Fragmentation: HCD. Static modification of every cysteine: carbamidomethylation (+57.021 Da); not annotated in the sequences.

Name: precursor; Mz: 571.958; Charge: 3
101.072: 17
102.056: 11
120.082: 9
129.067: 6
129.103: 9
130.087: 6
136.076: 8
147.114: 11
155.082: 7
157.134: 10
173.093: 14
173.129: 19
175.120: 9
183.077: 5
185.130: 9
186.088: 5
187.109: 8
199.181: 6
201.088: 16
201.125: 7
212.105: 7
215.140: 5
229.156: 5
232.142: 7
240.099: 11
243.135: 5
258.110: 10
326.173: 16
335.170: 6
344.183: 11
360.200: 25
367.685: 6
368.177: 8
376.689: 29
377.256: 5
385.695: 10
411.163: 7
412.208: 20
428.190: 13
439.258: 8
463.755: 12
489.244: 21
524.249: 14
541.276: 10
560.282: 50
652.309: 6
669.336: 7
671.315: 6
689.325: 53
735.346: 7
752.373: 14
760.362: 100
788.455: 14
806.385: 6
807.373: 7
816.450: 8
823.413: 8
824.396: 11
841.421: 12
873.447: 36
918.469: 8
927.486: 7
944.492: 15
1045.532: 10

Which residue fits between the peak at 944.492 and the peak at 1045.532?
Spacing 101.040 -> threonine (T), residue mass 101.048.

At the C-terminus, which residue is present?
The residue is glycine (G).

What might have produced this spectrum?
QNANLQTAIAEAEQRG (confident, 99%)

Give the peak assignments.
- a1, 101.07
- immonium E, 102.06
- TA-H2O internal, 155.08
- AI-CO internal, 157.13
- TA internal, 173.09
- AE-H2O internal, 183.08
- AI internal, 185.13
- NA internal, 186.09
- AE internal, 201.09
- y2, 232.14
- EQ-H2O internal, 240.10
- EQ internal, 258.11
- y3, 360.20
- b4-NH3, 411.16
- b4, 428.19
- y4, 489.24
- b5-NH3, 524.25
- b5, 541.28
- y5, 560.28
- b6-NH3, 652.31
- b6, 669.34
- y6-H2O, 671.32
- y6, 689.33
- b7-H2O, 752.37
- y7, 760.36
- b8-H2O, 823.41
- b8-NH3, 824.40
- b8, 841.42
- y8, 873.45
- y9, 944.49
- y10, 1045.53

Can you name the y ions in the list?
y2, y3, y4, y5, y6, y7, y8, y9 and y10.

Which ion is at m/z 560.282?
m/z 560.282 is assigned as y5, that is, the last 5 residues (AEQRG), charge 1+.

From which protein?
Keratin, type II cytoskeletal 2 oral (KRT76, Q01546), residues 421 to 436.

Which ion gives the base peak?
At m/z 760.362 the ion is y7, which denotes the last 7 residues (AEAEQRG), charge 1+.